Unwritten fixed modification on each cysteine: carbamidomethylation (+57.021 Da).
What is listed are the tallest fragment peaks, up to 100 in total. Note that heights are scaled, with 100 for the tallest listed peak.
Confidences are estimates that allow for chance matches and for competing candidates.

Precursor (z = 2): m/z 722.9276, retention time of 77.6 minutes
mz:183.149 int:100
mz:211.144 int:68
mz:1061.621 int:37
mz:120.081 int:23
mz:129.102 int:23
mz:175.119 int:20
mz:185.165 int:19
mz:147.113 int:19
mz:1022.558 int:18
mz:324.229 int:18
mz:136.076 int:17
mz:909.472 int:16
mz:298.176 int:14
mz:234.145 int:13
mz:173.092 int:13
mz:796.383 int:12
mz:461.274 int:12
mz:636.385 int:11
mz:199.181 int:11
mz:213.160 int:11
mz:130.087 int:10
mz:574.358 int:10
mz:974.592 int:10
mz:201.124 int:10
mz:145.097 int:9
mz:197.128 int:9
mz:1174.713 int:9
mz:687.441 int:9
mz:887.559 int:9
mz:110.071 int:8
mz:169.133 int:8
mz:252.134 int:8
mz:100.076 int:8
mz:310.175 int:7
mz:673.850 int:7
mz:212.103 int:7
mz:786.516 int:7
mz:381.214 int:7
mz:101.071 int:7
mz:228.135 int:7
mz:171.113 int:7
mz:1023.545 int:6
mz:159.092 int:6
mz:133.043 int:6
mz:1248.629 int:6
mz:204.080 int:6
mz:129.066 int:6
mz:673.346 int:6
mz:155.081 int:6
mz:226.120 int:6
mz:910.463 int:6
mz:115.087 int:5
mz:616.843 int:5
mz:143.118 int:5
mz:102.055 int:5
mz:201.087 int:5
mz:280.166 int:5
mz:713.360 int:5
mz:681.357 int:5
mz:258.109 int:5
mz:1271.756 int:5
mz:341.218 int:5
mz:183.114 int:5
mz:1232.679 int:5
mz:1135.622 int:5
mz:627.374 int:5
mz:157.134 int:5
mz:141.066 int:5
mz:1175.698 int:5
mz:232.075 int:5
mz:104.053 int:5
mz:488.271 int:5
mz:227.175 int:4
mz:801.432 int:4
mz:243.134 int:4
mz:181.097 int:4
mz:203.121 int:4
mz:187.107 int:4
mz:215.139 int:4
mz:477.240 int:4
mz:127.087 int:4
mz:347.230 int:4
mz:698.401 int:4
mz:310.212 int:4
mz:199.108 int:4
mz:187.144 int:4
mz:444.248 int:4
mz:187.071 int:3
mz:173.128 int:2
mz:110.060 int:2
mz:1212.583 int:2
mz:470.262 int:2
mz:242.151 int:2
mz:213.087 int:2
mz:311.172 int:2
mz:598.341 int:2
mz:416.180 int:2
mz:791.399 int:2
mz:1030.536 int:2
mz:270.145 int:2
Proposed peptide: IVPLLIDSNVAYK [99%]
Mods: none
Theoretical neutral mass: 1443.8337 Da
Share of listed intensity explained: 20%
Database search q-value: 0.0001
Protein match: histidine kinase (PANT1444_LOCUS18853, A0A7S0I051)
Residues: 237-249
Order not shown by the fragments: I1-V2, S8-V10
Peaks accounted for:
y1-H2O 129.10
a2 185.17
y1 147.11
y9 1022.56
immonium Y 136.08
y8 909.47
y7 796.38
b2 213.16
y1-NH3 130.09
y2 310.18
y3 381.21
y11++ 616.84
y6 681.36
y11 1232.68
y10 1135.62
b3 310.21
Likely also present: ATPLSSTVILNLSK, 2+, precursor 722.43. Ions: b2 173.09, y2 234.15, b3 270.15, y3 347.23, y4 461.27, b5 470.26, y5 574.36, y6 687.44, y8 887.56, y9 974.59, y10 1061.62, y12 1271.76

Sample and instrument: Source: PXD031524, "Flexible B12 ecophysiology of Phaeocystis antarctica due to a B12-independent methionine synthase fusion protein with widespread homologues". Species sampled: Phaeocystis antarctica. Enzyme: trypsin. The experiment used Q Exactive as its mass spectrometer.